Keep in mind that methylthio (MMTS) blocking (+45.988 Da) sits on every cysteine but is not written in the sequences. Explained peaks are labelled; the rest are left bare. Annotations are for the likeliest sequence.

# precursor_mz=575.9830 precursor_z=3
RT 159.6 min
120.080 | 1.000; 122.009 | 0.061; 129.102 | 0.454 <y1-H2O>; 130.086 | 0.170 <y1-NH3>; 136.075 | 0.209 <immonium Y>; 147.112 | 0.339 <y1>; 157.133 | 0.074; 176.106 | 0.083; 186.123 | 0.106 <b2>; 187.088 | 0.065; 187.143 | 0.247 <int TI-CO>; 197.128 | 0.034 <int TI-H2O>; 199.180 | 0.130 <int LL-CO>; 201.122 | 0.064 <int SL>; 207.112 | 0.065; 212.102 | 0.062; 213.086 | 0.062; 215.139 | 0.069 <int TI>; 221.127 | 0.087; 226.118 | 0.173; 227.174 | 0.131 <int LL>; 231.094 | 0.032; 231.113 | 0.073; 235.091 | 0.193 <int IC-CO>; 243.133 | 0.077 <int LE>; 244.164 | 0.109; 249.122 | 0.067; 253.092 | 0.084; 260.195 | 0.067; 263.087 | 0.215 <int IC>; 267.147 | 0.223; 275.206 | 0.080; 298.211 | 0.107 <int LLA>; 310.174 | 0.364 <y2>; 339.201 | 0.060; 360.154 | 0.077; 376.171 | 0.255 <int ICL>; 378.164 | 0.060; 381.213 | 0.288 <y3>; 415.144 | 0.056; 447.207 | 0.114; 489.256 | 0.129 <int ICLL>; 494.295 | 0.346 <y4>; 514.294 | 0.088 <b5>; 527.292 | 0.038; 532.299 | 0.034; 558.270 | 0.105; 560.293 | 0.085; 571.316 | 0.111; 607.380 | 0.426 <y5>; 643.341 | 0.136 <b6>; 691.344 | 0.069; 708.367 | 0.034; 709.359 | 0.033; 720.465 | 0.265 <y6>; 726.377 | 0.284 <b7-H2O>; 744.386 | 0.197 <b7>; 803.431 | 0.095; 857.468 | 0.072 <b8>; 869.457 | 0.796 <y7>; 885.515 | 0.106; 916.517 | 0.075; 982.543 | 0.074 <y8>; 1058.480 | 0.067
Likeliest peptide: GKQSLETICLLLAYK
How sure: near certain, 99%
Elemental formula: C77H132N18O22S2; Backbone bonds with an ion: 11 of 14; Residues the ladder does not order: G1-K2, Q3-L5

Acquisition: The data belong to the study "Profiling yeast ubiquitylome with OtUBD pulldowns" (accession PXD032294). Origin (species): Saccharomyces cerevisiae. Sample details: material: whole cell lysate, affinity pulldown eluate; medium: YPD; time: mid-exponential phase. The proteins were cleaved with trypsin. Measurements were performed with Q Exactive as the instrument.